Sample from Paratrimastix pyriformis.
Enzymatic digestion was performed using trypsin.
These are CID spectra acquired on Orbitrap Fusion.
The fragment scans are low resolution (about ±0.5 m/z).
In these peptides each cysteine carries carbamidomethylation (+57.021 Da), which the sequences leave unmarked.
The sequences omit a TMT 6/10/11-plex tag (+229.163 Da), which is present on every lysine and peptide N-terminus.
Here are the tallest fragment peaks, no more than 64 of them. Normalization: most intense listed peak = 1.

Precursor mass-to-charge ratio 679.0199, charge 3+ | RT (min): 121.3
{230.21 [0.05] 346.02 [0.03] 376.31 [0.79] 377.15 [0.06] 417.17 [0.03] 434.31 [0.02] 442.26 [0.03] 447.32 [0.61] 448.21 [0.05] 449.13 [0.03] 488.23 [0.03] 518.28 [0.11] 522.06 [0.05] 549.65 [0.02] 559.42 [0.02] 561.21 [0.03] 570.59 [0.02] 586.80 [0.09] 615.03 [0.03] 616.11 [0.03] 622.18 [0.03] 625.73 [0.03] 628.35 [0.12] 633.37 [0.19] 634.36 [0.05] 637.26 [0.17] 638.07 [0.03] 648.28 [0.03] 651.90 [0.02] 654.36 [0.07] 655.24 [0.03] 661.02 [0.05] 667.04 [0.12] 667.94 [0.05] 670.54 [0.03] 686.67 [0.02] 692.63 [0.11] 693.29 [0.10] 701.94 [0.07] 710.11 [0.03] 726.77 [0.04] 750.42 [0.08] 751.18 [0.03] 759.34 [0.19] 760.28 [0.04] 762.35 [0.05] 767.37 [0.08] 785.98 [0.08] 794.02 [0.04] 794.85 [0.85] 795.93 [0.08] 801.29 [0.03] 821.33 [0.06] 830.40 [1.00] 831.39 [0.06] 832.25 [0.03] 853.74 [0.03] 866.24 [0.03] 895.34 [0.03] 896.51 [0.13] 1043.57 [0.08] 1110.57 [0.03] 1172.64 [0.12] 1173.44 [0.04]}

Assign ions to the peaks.
376.31 = y1, 447.32 = y2, 518.28 = y3, 633.37 = y4, 762.35 = y5, 434.31 = b2, 654.36 = b4, 767.37 = b5, 896.51 = b6, 1043.57 = b7, 1172.64 = b8, 586.80 = b8(2+), 637.26 = b9(2+), 701.94 = b10(2+), 759.34 = b11(2+), 794.85 = b12(2+), 830.40 = b13(2+), 628.35 = b9-18(2+), 785.98 = b12-18(2+), 693.29 = b10-18(2+) or b10-17(2+), 750.42 = b11-18(2+) or b5-17, 377.15 = y1 isotope, 448.21 = y2 isotope, 634.36 = y4 isotope, 655.24 = b4 isotope, 1173.44 = b8 isotope

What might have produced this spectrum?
{"GFGYIEFETEDAAK": "99%"}

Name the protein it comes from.
RNA binding protein (PAPYR_1901, A0ABQ8UYD9), residues 236 to 249.

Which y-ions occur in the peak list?
y1, y2, y3, y4 and y5.